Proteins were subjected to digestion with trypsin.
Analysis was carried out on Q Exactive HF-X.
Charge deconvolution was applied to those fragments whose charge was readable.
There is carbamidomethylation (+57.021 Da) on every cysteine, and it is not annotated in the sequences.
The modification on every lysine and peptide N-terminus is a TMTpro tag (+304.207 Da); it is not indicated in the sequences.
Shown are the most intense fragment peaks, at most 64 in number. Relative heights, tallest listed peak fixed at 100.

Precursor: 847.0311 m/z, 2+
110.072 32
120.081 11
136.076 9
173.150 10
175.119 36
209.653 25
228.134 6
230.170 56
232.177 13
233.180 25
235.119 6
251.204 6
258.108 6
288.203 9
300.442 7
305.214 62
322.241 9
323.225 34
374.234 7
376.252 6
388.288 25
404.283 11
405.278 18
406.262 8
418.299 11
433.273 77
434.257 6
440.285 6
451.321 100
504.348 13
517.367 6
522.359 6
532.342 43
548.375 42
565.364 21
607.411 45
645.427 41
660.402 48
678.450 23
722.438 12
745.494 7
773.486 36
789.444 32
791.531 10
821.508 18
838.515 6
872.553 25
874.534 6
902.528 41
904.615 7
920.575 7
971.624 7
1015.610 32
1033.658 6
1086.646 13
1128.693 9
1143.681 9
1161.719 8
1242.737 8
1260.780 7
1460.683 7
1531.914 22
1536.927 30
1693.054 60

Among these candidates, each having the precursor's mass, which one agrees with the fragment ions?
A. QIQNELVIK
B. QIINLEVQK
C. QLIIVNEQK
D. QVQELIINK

D fits best. Ion matches (b and y): 4 for A, 8 for B, 4 for C and 16 for D.

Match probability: 99%
Fragment matches:
* 451.321 = y1
* 565.364 = y2
* 678.450 = y3
* 791.531 = y4
* 904.615 = y5
* 1033.658 = y6
* 1161.719 = y7
* 1260.780 = y8
* 433.273 = b1
* 532.342 = b2
* 660.402 = b3
* 789.444 = b4
* 902.528 = b5
* 1015.610 = b6
* 1128.693 = b7
* 1242.737 = b8
* 405.278 = a1
* 504.348 = a2
* 874.534 = a5
* 838.515 = p-NH3++
* 1693.054 = p
* 305.214 = cleaved tag